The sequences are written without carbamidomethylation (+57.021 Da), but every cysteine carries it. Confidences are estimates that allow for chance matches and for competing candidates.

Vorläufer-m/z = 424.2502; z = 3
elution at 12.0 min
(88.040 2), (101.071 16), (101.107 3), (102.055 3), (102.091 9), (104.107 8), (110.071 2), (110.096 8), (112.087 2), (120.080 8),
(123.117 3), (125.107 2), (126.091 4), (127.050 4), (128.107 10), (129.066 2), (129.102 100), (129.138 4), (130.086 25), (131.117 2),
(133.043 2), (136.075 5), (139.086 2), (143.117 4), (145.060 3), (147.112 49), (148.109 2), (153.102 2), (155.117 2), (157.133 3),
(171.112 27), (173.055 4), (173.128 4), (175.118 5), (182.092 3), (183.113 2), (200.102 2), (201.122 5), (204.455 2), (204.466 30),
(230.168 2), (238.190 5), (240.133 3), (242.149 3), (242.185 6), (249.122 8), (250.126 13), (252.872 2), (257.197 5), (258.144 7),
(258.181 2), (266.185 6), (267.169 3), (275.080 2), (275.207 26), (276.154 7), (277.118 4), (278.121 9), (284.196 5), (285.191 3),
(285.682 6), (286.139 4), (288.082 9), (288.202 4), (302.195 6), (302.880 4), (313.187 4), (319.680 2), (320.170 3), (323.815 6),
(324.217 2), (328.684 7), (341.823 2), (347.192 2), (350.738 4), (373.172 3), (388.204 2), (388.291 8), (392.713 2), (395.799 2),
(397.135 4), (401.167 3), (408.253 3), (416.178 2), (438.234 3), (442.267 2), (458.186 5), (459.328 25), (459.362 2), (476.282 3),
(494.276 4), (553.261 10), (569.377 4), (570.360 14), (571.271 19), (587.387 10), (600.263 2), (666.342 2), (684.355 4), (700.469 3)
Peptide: [+42.0106]-LKGDDLQAIKK
ID confidence: fairly confident
Molecular formula: C56H99N15O18
Calculated mass: 1269.7293 Da
Precursor mass error: -0.4 ppm
Bonds covered: 9 of 10
From protein: Heterogeneous nuclear ribonucleoproteins C1/C2 (Hnrnpc, Q9Z204)
Position in protein: 189-199
Protein's organism: Mus musculus
Stretches of unproven order: L1-K2
Assignments:
  129.10 y1-H2O
  147.11 y1
  171.11 b3 2+
  275.21 y2
  130.09 y1-NH3
  459.33 y4
  571.27 b5
  101.07 Imm-Q
  570.36 y5-NH3
  128.11 a1
  587.39 y5
  553.26 b5-H2O
  288.08 GDD internal
  388.29 y3
  266.19 b2-H2O
  285.68 y5-NH3 2+
  284.20 b2
  257.20 y2-H2O
  313.19 LQA internal
  494.28 y9 2+
  286.14 b5 2+
  684.36 b6
  350.74 y6 2+
  401.17 GDDL internal
  267.17 b2-NH3
  408.25 y7 2+
  101.11 Imm-K
  700.47 y6
  438.23 b4-H2O
  230.17 y4 2+
  666.34 b6-H2O
  88.04 Imm-D
  258.18 y2-NH3
  416.18 KGDD internal

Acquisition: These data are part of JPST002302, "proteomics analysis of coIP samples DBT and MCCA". The sample comes from Mus musculus. Protein cleavage by trypsin. MS instrument: Q Exactive | fragmentation: HCD.